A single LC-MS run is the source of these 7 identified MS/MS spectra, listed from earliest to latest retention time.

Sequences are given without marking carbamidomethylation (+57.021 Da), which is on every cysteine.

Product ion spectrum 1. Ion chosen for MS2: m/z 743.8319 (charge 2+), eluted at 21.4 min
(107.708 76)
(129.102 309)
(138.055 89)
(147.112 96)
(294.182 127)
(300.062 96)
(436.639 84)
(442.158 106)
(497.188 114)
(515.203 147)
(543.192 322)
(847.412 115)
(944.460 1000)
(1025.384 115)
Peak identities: 147.112: y1, 294.182: y2, 847.412: y8, 944.460: y9, 543.192: b5, 1025.384: b10, 129.102: y1-H2O, 515.203: a5
Ranked matches:
1. CGTSHPPGACPAFK (very likely)
Precursor mass error: -0.0 ppm
Share of listed intensity explained: 80%
Taxon: Nasonia vitripennis
Order not fixed by the main ion series: C1-H5, P7-C10, P11-A12

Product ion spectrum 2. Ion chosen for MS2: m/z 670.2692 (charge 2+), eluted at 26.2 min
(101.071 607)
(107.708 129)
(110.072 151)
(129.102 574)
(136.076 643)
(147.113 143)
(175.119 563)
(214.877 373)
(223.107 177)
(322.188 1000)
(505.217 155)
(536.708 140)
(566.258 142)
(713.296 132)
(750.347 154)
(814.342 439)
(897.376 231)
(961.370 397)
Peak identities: 175.119: y1, 322.188: y2, 566.258: y4, 713.296: y5, 814.342: y6, 961.370: y7, 750.347: y6-CH4SO, 897.376: y7-CH4SO, 536.708: y8-NH3++, 223.107: a2, 101.071: imm. Q, 136.076: imm. Y
Ranked matches:
1. YSQM(ox)TM(ox)EDFR (near certain)
Precursor mass error: +1.3 ppm
Share of listed intensity explained: 75%
Taxon: Nasonia vitripennis
Order not fixed by the main ion series: Y1-Q3, E7-D8

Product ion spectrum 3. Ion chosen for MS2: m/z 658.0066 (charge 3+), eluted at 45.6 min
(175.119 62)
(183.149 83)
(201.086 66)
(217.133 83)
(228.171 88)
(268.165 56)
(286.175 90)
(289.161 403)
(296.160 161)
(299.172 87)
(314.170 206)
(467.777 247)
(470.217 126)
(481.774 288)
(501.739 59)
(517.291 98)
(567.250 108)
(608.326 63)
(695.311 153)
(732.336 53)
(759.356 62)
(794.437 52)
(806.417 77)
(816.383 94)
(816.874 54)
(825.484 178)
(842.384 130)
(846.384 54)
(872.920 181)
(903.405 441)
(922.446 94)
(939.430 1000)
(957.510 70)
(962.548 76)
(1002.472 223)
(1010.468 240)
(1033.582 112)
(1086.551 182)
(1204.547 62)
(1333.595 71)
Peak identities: 175.119: y1, 289.161: y2, 567.250: y4, 695.311: y5, 842.384: y6, 939.430: y7, 470.217: y7++, 1010.468: y8, 1204.547: y10, 1333.595: y11, 759.356: y13++, 816.383: y14++, 872.920: y15++, 922.446: y16++, 228.171: b2, 825.484: b8, 962.548: b9, 481.774: b9++, 1033.582: b10, 517.291: b10++, 296.160: AIE-H2O internal, 299.172: LNA internal, 314.170: AIE internal
Ranked matches:
1. KVLNAIEGHAPFQYDNR (near certain)
Precursor mass error: +0.9 ppm
Share of listed intensity explained: 68%
Order not fixed by the main ion series: A5-I6, Y14-D15

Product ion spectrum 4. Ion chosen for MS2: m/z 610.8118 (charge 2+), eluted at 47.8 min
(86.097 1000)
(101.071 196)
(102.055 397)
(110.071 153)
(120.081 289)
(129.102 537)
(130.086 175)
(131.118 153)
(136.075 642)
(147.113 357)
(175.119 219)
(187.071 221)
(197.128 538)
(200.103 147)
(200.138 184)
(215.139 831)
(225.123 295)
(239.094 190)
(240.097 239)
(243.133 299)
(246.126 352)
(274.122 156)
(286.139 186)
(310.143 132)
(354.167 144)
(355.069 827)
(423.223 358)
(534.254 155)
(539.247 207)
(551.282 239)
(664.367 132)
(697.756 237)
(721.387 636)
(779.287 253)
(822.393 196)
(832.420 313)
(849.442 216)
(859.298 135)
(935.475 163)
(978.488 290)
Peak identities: 147.113: y1, 423.223: y3, 551.282: y4, 664.367: y5, 721.387: y6, 849.442: y7, 978.488: y8, 243.133: b2, 129.102: y1-H2O, 130.086: y1-NH3, 534.254: y4-NH3, 832.420: y7-NH3, 225.123: b2-H2O, 354.167: b3-H2O, 539.247: b5-H2O, 102.055: a1, 215.139: a2, 86.097: imm. L/I, 101.071: imm. Q, 120.081: imm. F
Ranked matches:
1. ELEQGLQFEK (near certain)
Precursor mass error: +0.5 ppm
Share of listed intensity explained: 57%
Taxon: Nasonia vitripennis
Order not fixed by the main ion series: E1-L2, F8-E9

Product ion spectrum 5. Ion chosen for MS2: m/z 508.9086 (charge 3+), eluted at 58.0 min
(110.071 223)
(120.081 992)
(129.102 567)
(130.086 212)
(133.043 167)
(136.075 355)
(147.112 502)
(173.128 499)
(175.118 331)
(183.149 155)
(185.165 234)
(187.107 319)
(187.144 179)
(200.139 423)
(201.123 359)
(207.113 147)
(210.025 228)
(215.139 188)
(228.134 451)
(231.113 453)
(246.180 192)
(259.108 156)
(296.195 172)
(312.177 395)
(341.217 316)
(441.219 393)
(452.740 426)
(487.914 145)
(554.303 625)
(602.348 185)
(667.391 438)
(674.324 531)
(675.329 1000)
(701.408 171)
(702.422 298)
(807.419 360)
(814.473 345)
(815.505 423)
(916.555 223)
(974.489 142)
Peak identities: 175.118: y1, 312.177: y2, 441.219: y3, 554.303: y4, 667.391: y5, 974.489: y7, 259.108: b2-NH3, 110.071: imm. H, 120.081: imm. F, 133.043: imm. C(cam)
Ranked matches:
1. QFGAM(ox)CFLLEHR (near certain)
Precursor mass error: +1.7 ppm
Share of listed intensity explained: 28%
Taxon: Nasonia vitripennis
Order not fixed by the main ion series: Q1-M5, C6-F7

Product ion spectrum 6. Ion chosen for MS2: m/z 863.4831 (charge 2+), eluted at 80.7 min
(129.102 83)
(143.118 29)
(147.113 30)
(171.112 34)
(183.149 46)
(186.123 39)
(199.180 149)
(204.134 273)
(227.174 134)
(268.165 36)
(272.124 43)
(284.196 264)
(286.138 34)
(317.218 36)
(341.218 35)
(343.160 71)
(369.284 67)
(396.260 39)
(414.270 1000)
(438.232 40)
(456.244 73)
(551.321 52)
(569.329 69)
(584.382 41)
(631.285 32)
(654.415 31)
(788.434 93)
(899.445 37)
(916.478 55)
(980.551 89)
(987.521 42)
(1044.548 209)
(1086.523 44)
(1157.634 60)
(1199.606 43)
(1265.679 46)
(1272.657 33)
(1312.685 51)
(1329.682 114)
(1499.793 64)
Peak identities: 147.113: y1, 204.134: y2, 317.218: y3, 414.270: y4, 584.382: y6, 788.434: y8, 987.521: y10, 1044.548: y11, 1157.634: y12, 1272.657: y13, 1329.682: y14, 1499.793: y16, 227.174: b2, 284.196: b3, 569.329: b6, 1199.606: b13, 1312.685: b14, 129.102: y1-H2O, 186.123: y2-H2O, 396.260: y4-H2O, 980.551: y11-CH4SO, 1265.679: y14-CH4SO, 551.321: b6-H2O, 199.180: a2, 143.118: LG-CO internal, 171.112: LG internal, 268.165: GIP internal, 286.138: LGD internal, 341.218: LGLG internal, 343.160: GLGD internal
Ranked matches:
1. ILGLGDLGAQGM(ox)GIPIGK (near certain)
Precursor mass error: +1.2 ppm
Share of listed intensity explained: 88%
Order not fixed by the main ion series: A9-Q10, G11-M12

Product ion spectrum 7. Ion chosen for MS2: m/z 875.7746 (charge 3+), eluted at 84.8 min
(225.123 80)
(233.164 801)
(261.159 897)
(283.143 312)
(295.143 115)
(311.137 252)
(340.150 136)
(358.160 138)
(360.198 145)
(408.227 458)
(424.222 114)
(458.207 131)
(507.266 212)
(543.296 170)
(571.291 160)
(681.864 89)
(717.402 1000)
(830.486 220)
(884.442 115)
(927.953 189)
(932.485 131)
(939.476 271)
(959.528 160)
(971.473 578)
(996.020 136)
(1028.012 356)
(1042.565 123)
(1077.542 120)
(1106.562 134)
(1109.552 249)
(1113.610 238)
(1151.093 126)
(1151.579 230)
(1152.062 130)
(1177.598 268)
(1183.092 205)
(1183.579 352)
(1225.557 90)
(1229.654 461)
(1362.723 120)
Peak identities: 360.198: y3, 507.266: y4, 717.402: y6, 830.486: y7, 959.528: y8, 1106.562: y9, 1177.598: y10, 1362.723: y12, 681.864: y12++, 884.442: y15++, 927.953: y16++, 971.473: y17++, 1028.012: y18++, 1109.552: y19++, 261.159: b2, 408.227: b3, 571.291: b4, 1042.565: y9-CH4SO, 939.476: y17-CH4SO++, 1077.542: y19-CH4SO++, 233.164: a2, 543.296: a4, 283.143: FY-CO internal, 295.143: FF internal, 311.137: FY internal, 424.222: FYI internal, 458.207: FFY internal
Ranked matches:
1. LFFYISSFEEGKAM(ox)ELPIFGQR (near certain)
Precursor mass error: +1.3 ppm
Share of listed intensity explained: 76%
Taxon: Nasonia vitripennis
Order not fixed by the main ion series: L1-F2, F8-E10, G11-K12, P17-I18, G20-R22

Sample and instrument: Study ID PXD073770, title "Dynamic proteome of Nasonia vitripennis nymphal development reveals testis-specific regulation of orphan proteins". The sample under study is from Nasonia vitripennis. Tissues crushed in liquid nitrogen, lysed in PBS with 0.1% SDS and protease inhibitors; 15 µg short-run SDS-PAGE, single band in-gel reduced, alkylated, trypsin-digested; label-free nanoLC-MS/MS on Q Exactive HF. The digest was prepared with trypsin. Measurements were performed with Q Exactive HF as the instrument.